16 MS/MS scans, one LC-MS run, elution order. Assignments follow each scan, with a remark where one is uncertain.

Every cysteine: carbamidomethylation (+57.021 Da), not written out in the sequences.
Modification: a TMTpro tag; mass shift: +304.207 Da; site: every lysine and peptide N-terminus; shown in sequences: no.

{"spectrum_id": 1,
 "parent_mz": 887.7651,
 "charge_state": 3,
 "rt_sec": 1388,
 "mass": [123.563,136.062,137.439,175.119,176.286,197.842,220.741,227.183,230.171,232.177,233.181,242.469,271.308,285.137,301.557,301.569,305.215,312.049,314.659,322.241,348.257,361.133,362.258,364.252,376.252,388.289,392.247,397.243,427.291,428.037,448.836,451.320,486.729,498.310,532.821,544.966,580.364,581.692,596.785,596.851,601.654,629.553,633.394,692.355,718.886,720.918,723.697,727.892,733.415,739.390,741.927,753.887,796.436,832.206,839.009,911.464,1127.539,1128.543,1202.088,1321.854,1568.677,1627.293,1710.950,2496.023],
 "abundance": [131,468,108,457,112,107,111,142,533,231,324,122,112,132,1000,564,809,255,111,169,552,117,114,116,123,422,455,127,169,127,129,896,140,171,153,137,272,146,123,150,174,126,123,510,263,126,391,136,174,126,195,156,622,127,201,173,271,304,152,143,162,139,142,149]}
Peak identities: 451.320 (y1 +K), 580.364 (y2 +E), 796.436 (y4 +SE), 911.464 (y5 +D), 1127.539 (y7 +SE), 392.247 (b1 +S), 498.310 (b4^2+ +GKN), 1568.677 (y11-H3PO4), 532.821 (b5-H3PO4^2+), 596.851 (b6-H3PO4^2+), 718.886 (b8-H3PO4^2+), 364.252 (a1), 305.215 (cleaved tag), 1128.543 (y7 isotope)
Peptide: SGKNS(ph)QEDSEDSEEK [0.99]
Matched intensity: 31% | Bond coverage: 7 of 14 | Protein match: Nuclear ubiquitous casein and cyclin-dependent kinase substrate 1 (Nucks1, Q80XU3) | Neutral mass: 2660.273 Da | Order taken from the database: G2-N4, S5-D8, S9-E10, S12-E13

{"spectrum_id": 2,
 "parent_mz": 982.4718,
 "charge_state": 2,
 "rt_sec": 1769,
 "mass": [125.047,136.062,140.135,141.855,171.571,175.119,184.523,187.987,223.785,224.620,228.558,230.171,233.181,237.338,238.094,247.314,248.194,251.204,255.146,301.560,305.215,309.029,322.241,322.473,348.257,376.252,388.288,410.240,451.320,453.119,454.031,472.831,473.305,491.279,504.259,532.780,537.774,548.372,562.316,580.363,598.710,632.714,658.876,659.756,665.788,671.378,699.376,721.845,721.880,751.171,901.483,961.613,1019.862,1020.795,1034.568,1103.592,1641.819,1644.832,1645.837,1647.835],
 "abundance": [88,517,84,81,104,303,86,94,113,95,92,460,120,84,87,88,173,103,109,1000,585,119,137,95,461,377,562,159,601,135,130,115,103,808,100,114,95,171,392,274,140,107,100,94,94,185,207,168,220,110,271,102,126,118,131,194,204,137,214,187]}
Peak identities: 451.320 (y1 +K), 580.363 (y2 +E), 376.252 (b1 +A), 491.279 (b2 +D), 562.316 (b3 +A), 699.376 (b4 +H), 1034.568 (y6-CH4SO), 348.257 (a1), 671.378 (a4), 305.215 (cleaved tag)
Peptide: ADAHS(ph)M(ox)ELEEK [0.99]
Matched intensity: 32% | Bond coverage: 6 of 10 | Protein match: Secretogranin-1 (Chgb, P16014) | Neutral mass: 1962.929 Da | Order taken from the database: S5-E9

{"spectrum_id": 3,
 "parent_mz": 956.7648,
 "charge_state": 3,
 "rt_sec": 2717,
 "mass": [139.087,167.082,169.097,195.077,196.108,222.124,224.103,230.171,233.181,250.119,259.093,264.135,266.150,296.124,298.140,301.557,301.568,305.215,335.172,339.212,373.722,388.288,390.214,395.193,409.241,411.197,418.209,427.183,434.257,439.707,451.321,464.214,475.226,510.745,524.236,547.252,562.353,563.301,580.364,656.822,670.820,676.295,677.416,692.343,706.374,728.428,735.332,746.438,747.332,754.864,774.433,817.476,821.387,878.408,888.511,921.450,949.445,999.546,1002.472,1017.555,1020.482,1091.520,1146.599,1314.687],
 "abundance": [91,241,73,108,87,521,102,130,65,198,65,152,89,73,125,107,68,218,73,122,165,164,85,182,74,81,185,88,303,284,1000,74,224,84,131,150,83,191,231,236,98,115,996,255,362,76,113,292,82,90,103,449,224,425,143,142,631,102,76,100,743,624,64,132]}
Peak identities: 451.321 (y1 +K), 580.364 (y2 +E), 677.416 (y3 +P), 339.212 (y3^2+), 434.257 (b1 +E), 563.301 (b2 +E), 692.343 (b3 +E), 821.387 (b4 +E), 878.408 (b5 +G), 949.445 (b6 +A), 1020.482 (b7 +A), 1091.520 (b8 +A), 562.353 (y2-H2O), 746.438 (y4-H3PO4), 373.722 (y4-H3PO4^2+), 817.476 (y5-H3PO4), 409.241 (y5-H3PO4^2+), 888.511 (y6-H3PO4), 1017.555 (y7-H3PO4), 1146.599 (y8-H3PO4), 1314.687 (y10-H3PO4), 706.374 (y11-H3PO4^2+), 1002.472 (b7-H2O), 921.450 (a6), 169.097 (PA internal), 259.093 (EE internal), 266.150 (PPA internal), 298.140 (PAE internal), 395.193 (PPAE internal), 427.183 (PAEE internal), 524.236 (PPAEE internal), 305.215 (cleaved tag)
Peptide: EEEEGAAATS(ph)PPAEEAAS(ph)PEK [0.95]
Matched intensity: 67% | Bond coverage: 11 of 20 | Protein match: Neurofilament heavy polypeptide (Nefh, P19246) | Neutral mass: 2867.273 Da | Order taken from the database: T9-S18

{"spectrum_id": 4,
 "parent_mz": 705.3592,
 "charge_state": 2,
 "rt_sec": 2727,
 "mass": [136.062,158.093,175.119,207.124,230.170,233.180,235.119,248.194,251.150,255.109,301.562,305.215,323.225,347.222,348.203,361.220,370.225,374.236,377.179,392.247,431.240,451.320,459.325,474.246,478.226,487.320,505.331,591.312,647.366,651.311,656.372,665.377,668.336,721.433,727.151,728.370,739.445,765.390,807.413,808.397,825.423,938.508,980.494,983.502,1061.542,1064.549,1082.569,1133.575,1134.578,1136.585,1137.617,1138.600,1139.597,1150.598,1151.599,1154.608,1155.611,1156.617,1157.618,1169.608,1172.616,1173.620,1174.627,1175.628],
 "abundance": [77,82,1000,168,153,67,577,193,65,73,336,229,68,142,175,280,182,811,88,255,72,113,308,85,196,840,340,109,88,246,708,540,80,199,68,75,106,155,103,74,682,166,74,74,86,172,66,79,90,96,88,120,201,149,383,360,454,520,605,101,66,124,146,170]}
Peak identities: 175.119 (y1 +R), 377.179 (y3 +SD), 478.226 (y4 +T), 591.312 (y5 +I), 728.370 (y6 +H), 825.423 (y7 +P), 938.508 (y8 +I), 158.093 (y1-NH3), 807.413 (y7-H2O), 808.397 (y7-NH3), 487.320 (b2-H3PO4), 721.433 (b4-H3PO4), 361.220 (b4-H3PO4^2+), 1137.617 (b8-H3PO4), 656.372 (parent-H3PO4^2+), 348.203 (IPH internal), 651.311 (PHITSD internal), 305.215 (cleaved tag)
Peptide: S(ph)IPHITSDR [0.99]
Matched intensity: 37% | Bond coverage: 7 of 8 | Protein match: Dihydropyrimidinase-related protein 1 (Crmp1, P97427) | Neutral mass: 1408.704 Da | Order taken from the database: S7-D8

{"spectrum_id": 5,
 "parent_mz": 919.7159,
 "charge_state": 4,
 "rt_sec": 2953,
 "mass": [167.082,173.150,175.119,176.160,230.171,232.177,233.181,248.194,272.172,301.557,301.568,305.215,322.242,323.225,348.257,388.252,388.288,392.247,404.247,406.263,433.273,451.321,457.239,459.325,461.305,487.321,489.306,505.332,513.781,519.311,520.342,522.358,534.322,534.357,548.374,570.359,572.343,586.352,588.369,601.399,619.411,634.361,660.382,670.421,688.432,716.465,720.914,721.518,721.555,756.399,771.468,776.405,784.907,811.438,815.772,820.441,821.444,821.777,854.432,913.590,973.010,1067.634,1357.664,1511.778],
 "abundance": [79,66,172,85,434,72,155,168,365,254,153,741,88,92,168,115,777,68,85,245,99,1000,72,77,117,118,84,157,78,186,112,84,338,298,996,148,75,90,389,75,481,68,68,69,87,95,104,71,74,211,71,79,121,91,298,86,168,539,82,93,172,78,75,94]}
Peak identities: 451.321 (y1 +K), 548.374 (y2 +P), 534.357 (y4^2+ +SK), 720.914 (y7^2+ +EED), 433.273 (b1 +Q), 1067.634 (b4 +KSD), 534.322 (b4^2+), 634.361 (b6^2+ +AE), 1511.778 (b8 +ED), 756.399 (b8^2+), 784.907 (b9^2+ +G), 305.215 (cleaved tag)
Peptide: QKSDAEEDGVTGS(ph)QDEEDSKPK [0.55]; else QKSDAEEDGVT(ph)GSQDEEDSKPK [0.35]
Protein match: Calnexin (Canx, P35564) | Neutral mass: 3674.834 Da

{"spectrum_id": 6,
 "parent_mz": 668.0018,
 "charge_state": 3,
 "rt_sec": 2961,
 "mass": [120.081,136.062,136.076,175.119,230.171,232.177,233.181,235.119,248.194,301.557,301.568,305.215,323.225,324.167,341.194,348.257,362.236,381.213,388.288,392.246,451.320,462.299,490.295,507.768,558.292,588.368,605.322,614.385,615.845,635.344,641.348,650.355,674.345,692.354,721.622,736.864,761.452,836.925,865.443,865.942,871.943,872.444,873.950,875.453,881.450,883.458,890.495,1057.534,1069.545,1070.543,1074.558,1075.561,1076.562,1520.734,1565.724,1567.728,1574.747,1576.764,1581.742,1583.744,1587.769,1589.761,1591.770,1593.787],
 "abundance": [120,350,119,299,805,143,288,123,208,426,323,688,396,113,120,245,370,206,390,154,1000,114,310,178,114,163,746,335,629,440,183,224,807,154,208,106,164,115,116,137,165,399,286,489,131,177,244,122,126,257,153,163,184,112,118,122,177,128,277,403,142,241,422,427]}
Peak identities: 451.320 (y1 +K), 614.385 (y2 +Y), 761.452 (y3 +F), 890.495 (y4 +E), 615.845 (y7^2+ +PSR), 362.236 (b1 +G), 490.295 (b2 +Q), 605.322 (b3 +D), 650.355 (y8-H3PO4^2+), 674.345 (b4-H3PO4), 507.768 (b7-H3PO4^2+), 462.299 (a2), 635.344 (parent-H3PO4^3+), 341.194 (PSR internal), 120.081 (imm(F)), 136.076 (imm(Y)), 305.215 (cleaved tag)
Peptide: GQDS(ph)PSREFYK [0.90]; else GQDSPS(ph)REFYK [0.10]
Matched intensity: 38% | Bond coverage: 8 of 10 | Protein match: Protocadherin gamma-C5 (Pcdhgc5, Q91XW9) | Neutral mass: 2000.984 Da | Order taken from the database: P5-R7

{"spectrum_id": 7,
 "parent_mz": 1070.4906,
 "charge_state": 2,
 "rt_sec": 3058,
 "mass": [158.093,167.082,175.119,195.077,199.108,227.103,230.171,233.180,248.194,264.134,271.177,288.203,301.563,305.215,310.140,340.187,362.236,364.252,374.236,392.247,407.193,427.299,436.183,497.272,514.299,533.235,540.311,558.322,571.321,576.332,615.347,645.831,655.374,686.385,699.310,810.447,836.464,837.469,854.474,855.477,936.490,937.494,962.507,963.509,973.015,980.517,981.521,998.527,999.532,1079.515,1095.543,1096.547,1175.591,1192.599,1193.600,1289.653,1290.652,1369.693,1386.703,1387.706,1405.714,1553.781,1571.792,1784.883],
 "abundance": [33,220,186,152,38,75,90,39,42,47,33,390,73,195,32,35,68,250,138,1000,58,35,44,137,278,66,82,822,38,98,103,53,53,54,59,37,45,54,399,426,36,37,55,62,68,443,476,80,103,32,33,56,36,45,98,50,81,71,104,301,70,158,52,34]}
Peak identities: 175.119 (y1 +R), 288.203 (y2 +I), 514.299 (y4 +PE), 615.347 (y5 +T), 686.385 (y6 +A), 854.474 (y8 +PA), 392.247 (b1 +S), 158.093 (y1-NH3), 271.177 (y2-NH3), 497.272 (y4-NH3), 836.464 (y8-H2O), 980.517 (y10-H3PO4), 1095.543 (y11-H3PO4), 1192.599 (y12-H3PO4), 1289.653 (y13-H3PO4), 1386.703 (y14-H3PO4), 558.322 (b3-H3PO4), 655.374 (b4-H3PO4), 364.252 (a1), 199.108 (TP internal), 227.103 (PE internal), 310.140 (PPD internal), 340.187 (PEI internal), 407.193 (PPPD internal), 305.215 (cleaved tag), 855.477 (y8 isotope), 981.521 (y10-H3PO4 isotope)
Peptide: SPS(ph)PPPDGS(ph)PAATPEIR [0.98]
Matched intensity: 67% | Bond coverage: 7 of 16 | Protein match: Myc box-dependent-interacting protein 1 (Bin1, O08539) | Neutral mass: 2138.967 Da | Order taken from the database: P2-S9, P10-A11, P14-E15

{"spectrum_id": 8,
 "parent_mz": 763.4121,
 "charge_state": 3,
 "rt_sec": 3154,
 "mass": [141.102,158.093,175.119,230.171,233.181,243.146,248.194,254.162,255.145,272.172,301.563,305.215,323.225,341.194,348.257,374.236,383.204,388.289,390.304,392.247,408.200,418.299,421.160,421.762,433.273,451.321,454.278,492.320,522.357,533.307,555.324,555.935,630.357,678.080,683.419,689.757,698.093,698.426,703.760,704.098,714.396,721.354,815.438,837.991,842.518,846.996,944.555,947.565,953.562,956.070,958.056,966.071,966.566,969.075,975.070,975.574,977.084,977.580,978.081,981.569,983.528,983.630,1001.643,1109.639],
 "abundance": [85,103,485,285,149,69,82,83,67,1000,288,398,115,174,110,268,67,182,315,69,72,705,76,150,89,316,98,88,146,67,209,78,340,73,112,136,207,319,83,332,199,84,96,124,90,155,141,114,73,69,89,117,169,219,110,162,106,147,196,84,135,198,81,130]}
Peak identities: 175.119 (y1 +R), 272.172 (y2 +P), 418.299 (b1 +L), 842.518 (b5), 421.762 (b5^2+), 158.093 (y1-NH3), 254.162 (y2-H2O), 255.145 (y2-NH3), 341.194 (y3-H3PO4), 421.160 (y3-H2O), 454.278 (y4-H3PO4), 983.630 (y6-H3PO4), 492.320 (y6-H3PO4^2+), 1109.639 (b8-H3PO4), 555.324 (b8-H3PO4^2+), 390.304 (a1), 305.215 (cleaved tag)
Peptide: LPGNRPTS(ph)PKIS(ph)PR [0.95]
Matched intensity: 39% | Bond coverage: 4 of 13 | Protein match: Phosphodiesterase (Pde4b, Q8VBU5) | Neutral mass: 2287.214 Da | Order taken from the database: P2-R5, P6-S12

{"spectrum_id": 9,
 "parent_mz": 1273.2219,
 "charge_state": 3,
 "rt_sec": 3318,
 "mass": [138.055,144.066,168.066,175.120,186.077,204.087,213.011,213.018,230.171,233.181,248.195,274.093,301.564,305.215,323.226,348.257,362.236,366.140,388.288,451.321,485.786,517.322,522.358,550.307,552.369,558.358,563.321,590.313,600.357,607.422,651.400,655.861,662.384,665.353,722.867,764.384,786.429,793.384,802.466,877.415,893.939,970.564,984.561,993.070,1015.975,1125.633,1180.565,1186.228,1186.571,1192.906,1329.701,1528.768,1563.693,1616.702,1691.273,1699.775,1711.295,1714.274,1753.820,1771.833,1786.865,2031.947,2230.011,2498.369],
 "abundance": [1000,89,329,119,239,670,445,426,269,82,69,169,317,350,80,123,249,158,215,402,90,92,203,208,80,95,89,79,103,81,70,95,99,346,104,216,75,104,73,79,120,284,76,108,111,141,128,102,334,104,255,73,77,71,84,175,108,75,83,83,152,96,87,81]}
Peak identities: 451.321 (y1 +K), 522.358 (y2 +A), 651.400 (y3 +E), 970.564 (y5 +YR), 485.786 (y5^2+), 550.307 (y6^2+ +E), 1329.701 (y8 +TE), 665.353 (y8^2+), 722.867 (y9^2+ +D), 362.236 (b1 +G), 764.384 (y10-H3PO4^2+), 1771.833 (y12-H3PO4), 558.358 (b3-CH4SO), 1125.633 (b9-CH4SO), 305.215 (cleaved tag)
Peptide: GLM(ox)AGGRPEGQY(ph)SEDEDT(ph)DTEEYREAK [0.50]; else GLM(ox)AGGRPEGQYS(ph)EDEDT(ph)DTEEYREAK [0.40]
Protein match: Chaperone Ric-8A (Ric8a, Q3TIR3) | Neutral mass: 3816.644 Da

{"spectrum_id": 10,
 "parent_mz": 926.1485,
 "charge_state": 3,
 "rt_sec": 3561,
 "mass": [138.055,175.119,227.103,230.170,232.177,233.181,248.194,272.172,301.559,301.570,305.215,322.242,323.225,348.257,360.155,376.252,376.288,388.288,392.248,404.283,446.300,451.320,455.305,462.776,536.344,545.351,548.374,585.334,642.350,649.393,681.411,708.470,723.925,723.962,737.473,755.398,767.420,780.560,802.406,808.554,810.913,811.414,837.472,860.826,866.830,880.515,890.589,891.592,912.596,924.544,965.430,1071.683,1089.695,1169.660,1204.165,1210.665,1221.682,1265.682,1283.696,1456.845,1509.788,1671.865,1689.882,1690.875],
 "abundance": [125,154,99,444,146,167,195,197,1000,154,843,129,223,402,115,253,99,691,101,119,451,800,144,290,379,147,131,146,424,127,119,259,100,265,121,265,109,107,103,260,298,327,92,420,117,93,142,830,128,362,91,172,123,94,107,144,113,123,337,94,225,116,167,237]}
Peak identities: 451.320 (y1 +K), 708.470 (y3 +TR), 924.544 (y5 +SE), 462.776 (y5^2+), 1283.696 (y8 +PFD), 642.350 (y8^2+), 1509.788 (y10 +PE), 755.398 (y10^2+), 376.252 (b1 +A), 808.554 (b2 +K), 1265.682 (y8-H2O), 1689.882 (y12-H3PO4), 891.592 (b3-H3PO4), 446.300 (b3-H3PO4^2+), 1169.660 (b5-H3PO4), 585.334 (b5-H3PO4^2+), 348.257 (a1), 780.560 (a2), 360.155 (PFD internal), 305.215 (cleaved tag), 1690.875 (y12-H3PO4 isotope)
Peptide: AKT(ph)PT(ph)PEPFDSETRK [0.99]
Matched intensity: 46% | Bond coverage: 7 of 14 | Protein match: Nuclear receptor-binding protein 2 (Nrbp2, Q91V36) | Neutral mass: 2775.424 Da | Order taken from the database: T3-T5, P6-E7, P8-D10, S11-E12, T13-R14

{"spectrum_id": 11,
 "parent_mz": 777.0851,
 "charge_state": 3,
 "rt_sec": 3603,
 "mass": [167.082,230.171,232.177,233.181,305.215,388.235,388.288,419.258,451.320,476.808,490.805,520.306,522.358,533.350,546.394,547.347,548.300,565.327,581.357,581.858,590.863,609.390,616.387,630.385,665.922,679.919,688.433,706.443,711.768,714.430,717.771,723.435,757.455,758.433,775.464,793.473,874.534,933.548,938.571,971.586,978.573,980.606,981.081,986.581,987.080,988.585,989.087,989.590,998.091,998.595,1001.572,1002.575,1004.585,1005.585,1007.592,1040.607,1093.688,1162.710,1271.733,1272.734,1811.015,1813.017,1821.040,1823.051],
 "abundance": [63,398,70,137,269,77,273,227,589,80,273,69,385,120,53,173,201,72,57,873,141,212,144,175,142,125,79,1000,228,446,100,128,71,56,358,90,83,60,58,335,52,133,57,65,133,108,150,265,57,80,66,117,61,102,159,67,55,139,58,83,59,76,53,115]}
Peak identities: 451.320 (y1 +K), 522.358 (y2 +A), 609.390 (y3 +S), 706.443 (y4 +P), 419.258 (b1 +N), 548.300 (b2 +E), 980.606 (b3 +K), 490.805 (b3^2+), 1093.688 (b4 +L), 547.347 (b4^2+), 688.433 (y4-H2O), 775.464 (y5-H3PO4), 388.235 (y5-H3PO4^2+), 874.534 (y6-H3PO4), 971.586 (y7-H3PO4), 1813.017 (y11-H3PO4), 1162.710 (b5-H3PO4), 581.858 (b5-H3PO4^2+), 630.385 (b6-H3PO4^2+), 679.919 (b7-H3PO4^2+), 520.306 (a2), 546.394 (KL internal), 305.215 (cleaved tag)
Peptide: NEKLS(ph)PVS(ph)PSAK [0.99]
Matched intensity: 55% | Bond coverage: 8 of 11 | Protein match: Ankyrin-2 (Ank2, Q8C8R3) | Neutral mass: 2328.233 Da | Order taken from the database: S5-S8

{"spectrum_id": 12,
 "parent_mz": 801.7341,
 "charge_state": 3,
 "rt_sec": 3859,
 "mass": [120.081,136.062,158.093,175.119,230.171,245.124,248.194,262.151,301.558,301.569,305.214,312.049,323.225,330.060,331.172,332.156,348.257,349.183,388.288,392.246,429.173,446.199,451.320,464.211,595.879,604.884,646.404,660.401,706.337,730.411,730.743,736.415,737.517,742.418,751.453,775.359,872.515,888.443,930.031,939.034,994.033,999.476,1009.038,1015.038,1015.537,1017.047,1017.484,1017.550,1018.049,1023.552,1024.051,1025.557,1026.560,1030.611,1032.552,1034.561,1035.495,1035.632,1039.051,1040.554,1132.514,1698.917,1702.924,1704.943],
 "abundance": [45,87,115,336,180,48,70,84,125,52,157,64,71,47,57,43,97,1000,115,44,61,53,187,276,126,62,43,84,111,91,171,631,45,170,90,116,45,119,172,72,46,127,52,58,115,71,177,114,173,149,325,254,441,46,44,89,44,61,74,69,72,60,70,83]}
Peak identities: 175.119 (y1 +R), 262.151 (y2 +S), 349.183 (y3 +S), 464.211 (y4 +D), 706.337 (y6 +LE), 737.517 (b1 +K), 158.093 (y1-NH3), 245.124 (y2-NH3), 331.172 (y3-H2O), 332.156 (y3-NH3), 446.199 (y4-H2O), 775.359 (y7-H3PO4), 888.443 (y8-H3PO4), 1017.484 (y9-H3PO4), 1132.514 (y10-H3PO4), 595.879 (b5-H3PO4^2+), 660.401 (b6-H3PO4^2+), 305.214 (cleaved tag)
Peptide: KIS(ph)RDELS(ph)LEDSSR [0.99]
Matched intensity: 36% | Bond coverage: 6 of 13 | Protein match: Stromal interaction molecule 2 (Stim2, P83093) | Neutral mass: 2402.180 Da | Order taken from the database: I2-S8, L9-E10

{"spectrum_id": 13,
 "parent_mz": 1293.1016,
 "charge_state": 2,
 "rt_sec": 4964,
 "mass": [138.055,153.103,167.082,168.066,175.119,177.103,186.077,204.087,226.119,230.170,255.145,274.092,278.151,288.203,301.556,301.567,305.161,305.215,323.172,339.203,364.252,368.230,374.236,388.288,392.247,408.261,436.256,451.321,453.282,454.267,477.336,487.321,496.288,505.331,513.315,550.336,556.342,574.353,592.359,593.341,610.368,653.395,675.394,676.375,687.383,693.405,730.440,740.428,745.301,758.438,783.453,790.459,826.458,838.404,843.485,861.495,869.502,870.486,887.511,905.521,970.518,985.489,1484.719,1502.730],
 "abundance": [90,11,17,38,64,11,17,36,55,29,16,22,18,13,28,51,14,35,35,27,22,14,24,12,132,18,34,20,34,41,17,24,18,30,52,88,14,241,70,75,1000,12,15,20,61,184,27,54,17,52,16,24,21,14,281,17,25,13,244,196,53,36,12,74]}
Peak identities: 175.119 (y1 +R), 288.203 (y2 +L), 513.315 (y4 +PQ), 610.368 (y5 +P), 985.489 (y8 +PPT(ph)), 392.247 (b1 +S), 505.331 (b2 +L), 496.288 (y4-NH3), 593.341 (y5-NH3), 693.405 (y6-H3PO4), 790.459 (y7-H3PO4), 887.511 (y8-H3PO4), 487.321 (b2-H2O), 574.353 (b3-H3PO4), 758.438 (b5-H3PO4), 838.404 (b5-H2O), 970.518 (b7-H3PO4), 1502.730 (b13-H3PO4), 364.252 (a1), 477.336 (a2), 226.119 (PQ internal), 323.172 (PPQ internal), 339.203 (PQL internal), 436.256 (PPQL internal), 305.215 (cleaved tag)
Peptide: SLS(ph)PSPDSSTAADPPT(ph)PPQLR [0.80]; else SLSPS(ph)PDSSTAADPPT(ph)PPQLR [0.15]
Protein match: Pleckstrin homology domain containing, family A member 5 (Plekha5, E9Q6H8) | Neutral mass: 2584.189 Da

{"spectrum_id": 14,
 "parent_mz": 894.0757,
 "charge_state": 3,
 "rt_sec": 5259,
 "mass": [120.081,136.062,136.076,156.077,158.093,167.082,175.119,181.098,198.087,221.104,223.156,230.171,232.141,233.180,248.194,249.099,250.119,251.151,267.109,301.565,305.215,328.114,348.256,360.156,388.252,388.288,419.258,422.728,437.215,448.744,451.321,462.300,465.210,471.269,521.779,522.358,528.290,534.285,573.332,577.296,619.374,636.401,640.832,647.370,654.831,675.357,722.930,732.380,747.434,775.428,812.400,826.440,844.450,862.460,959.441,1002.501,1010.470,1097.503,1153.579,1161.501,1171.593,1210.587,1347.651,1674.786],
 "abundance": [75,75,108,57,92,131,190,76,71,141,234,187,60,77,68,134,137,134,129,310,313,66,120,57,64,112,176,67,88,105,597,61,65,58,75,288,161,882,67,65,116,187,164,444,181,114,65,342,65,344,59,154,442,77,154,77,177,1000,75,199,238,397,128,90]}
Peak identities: 175.119 (y1 +R), 232.141 (y2 +G), 959.441 (y9), 1161.501 (y11 +SD), 419.258 (b1 +N), 534.285 (b2 +D), 647.370 (b3 +L), 775.428 (b4 +Q), 158.093 (y1-NH3), 471.269 (y5-CH4SO), 528.290 (y6-CH4SO), 675.357 (y7-CH4SO), 732.380 (y8-CH4SO), 1010.470 (y10-CH4SO), 1097.503 (y11-CH4SO), 1210.587 (y12-CH4SO), 1347.651 (y13-CH4SO), 1674.786 (y16-CH4SO), 844.450 (b5-H3PO4), 1171.593 (b8-H3PO4), 654.831 (b9-H3PO4^2+), 812.400 (b12-H3PO4^2+), 619.374 (a3), 747.434 (a4), 465.210 (PTEH internal), 120.081 (imm(F)), 136.076 (imm(Y)), 305.215 (cleaved tag)
Peptide: NDLQS(ph)PTEHISDYGFGGVM(ox)GR [0.85]; else NDLQSPT(ph)EHISDYGFGGVM(ox)GR [0.10]
Matched intensity: 59% | Bond coverage: 8 of 20 | Protein match: SLIT-ROBO Rho GTPase-activating protein 3 (Srgap3, Q812A2) | Neutral mass: 2679.205 Da | Order taken from the database: S5-I10, S11-D12, Y13-M19

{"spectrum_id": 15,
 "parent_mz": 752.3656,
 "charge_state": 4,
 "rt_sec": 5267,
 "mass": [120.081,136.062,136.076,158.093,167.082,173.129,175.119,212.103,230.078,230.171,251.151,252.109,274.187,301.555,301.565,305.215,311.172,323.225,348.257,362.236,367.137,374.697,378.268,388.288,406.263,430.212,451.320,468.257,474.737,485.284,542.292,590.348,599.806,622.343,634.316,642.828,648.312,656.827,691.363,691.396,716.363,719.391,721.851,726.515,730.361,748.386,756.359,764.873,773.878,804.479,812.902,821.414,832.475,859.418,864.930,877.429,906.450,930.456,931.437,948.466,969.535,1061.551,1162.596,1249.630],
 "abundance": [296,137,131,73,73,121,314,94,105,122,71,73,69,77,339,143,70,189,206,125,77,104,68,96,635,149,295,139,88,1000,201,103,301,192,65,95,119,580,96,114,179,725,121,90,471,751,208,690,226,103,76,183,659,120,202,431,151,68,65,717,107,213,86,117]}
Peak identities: 175.119 (y1 +R), 274.187 (y2 +V), 485.284 (y4 +PN), 622.343 (y5 +H), 406.263 (b1 +T), 590.348 (b3 +PS), 719.391 (b4 +E), 832.475 (b5 +L), 969.535 (b6 +H), 542.292 (b7^2+ +N), 599.806 (b8^2+ +D), 656.827 (b9^2+ +N), 730.361 (b10^2+ +F), 773.878 (b11^2+ +S), 158.093 (y1-NH3), 468.257 (y4-NH3), 691.363 (y6-H3PO4), 748.386 (y7-H3PO4), 374.697 (y7-H3PO4^2+), 877.429 (y8-H3PO4), 948.466 (y9-H3PO4), 474.737 (y9-H3PO4^2+), 1061.551 (y10-H3PO4), 1162.596 (y11-H3PO4), 1249.630 (y12-H3PO4), 648.312 (b9-NH3^2+), 721.851 (b10-NH3^2+), 764.873 (b11-H2O^2+), 821.414 (b12-H2O^2+), 864.930 (b13-H2O^2+), 378.268 (a1), 691.396 (a4), 804.479 (a5), 212.103 (PN internal), 230.078 (ND internal), 251.151 (LH internal), 252.109 (HN internal), 311.172 (PNV internal), 367.137 (HND internal), 120.081 (imm(F)), 305.215 (cleaved tag)
Peptide: TPSELHNDNFSLSTIAEGS(ph)HPNVR [0.99]
Matched intensity: 77% | Bond coverage: 14 of 23 | Protein match: Chondroitin sulfate proteoglycan 5 (Cspg5, Q71M36) | Neutral mass: 3005.433 Da | Order taken from the database: P2-S3, L12-S19, P21-N22

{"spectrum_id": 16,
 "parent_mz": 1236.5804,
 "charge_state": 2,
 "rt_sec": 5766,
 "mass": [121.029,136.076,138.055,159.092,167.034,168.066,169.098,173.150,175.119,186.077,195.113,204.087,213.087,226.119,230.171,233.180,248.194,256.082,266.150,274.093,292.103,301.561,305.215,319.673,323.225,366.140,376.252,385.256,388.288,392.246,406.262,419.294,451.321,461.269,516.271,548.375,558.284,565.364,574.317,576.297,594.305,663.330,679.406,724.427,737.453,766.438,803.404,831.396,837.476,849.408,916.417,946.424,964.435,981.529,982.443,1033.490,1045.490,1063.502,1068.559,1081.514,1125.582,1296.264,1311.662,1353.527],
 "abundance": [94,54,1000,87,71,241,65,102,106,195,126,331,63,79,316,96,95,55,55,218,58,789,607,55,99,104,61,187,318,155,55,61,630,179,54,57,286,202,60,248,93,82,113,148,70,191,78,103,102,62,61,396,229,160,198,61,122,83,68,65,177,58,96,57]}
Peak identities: 451.321 (y1 +K), 565.364 (y2 +N), 679.406 (y3 +N), 766.438 (y4 +S), 837.476 (y5 +A), 981.529 (y7 +GS), 1068.559 (y8 +S), 1125.582 (y9 +G), 1311.662 (y10 +W), 392.246 (b1 +S), 594.305 (b3 +SD), 461.269 (b2-H2O), 576.297 (b3-H2O), 663.330 (b4-H3PO4), 849.408 (b5-H3PO4), 964.435 (b6-H3PO4), 1063.502 (b7-H3PO4), 159.092 (imm(W)), 305.215 (cleaved tag)
Peptide: SSDS(ph)WDVWGSGSASNNK [0.75]; else SS(ph)DSWDVWGSGSASNNK [0.10]
Protein match: ADP-ribosylation factor GTPase-activating protein 1 (Arfgap1, Q9EPJ9) | Neutral mass: 2471.146 Da

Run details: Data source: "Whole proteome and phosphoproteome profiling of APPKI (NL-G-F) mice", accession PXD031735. Organism of origin: Mus musculus. Brains lysed, digested, labeled with 16 TMT tags and pooled; basic pH RP fractionation, 95% phosphopeptide enrichment and 5% whole proteome; nano-LC 2.5 h (proteome) or 4 h (phospho) gradient on Q Exactive HF. Experimental condition: material: brain. Peptides were produced with trypsin as the protease. How were the spectra acquired? On Q Exactive HF, using HCD.